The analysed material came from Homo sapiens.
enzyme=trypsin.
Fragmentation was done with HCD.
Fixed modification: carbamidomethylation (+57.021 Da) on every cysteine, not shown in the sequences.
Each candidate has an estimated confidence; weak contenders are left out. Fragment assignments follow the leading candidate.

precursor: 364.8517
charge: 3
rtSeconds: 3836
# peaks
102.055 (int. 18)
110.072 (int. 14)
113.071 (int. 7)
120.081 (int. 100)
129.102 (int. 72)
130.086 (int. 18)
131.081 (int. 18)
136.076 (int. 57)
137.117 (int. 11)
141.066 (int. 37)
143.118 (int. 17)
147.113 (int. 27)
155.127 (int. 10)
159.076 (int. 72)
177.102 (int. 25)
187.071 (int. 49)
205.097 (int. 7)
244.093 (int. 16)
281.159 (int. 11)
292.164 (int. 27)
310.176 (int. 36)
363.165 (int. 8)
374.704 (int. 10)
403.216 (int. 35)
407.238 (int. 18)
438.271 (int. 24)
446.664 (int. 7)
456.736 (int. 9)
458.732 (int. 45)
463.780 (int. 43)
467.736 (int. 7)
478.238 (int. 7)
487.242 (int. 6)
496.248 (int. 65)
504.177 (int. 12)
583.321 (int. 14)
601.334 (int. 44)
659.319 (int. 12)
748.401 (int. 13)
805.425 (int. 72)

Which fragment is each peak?
imm. F: 120.081
y6: 805.425
b2: 159.076
y1-H2O: 129.102
y8^2: 496.248
imm. Y: 136.076
int. GE: 187.071
y7-H2O^2: 458.732
y4: 601.334
b2-H2O: 141.066
y2: 310.176
y6^2: 403.216
y1: 147.113
y2-H2O: 292.164
int. GF-CO: 177.102
y3: 438.271
y1-NH3: 130.086
a2: 131.081
imm. E: 102.055
int. GEG: 244.093
y4-H2O: 583.321
y5: 748.401
y5^2: 374.704
y7^2: 467.736
int. GF: 205.097
y8-H2O^2: 487.242

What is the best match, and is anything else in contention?
TGEGFYKYK [0.99]

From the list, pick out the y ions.
y1, y2, y3, y4, y5, y6, y7 and y8.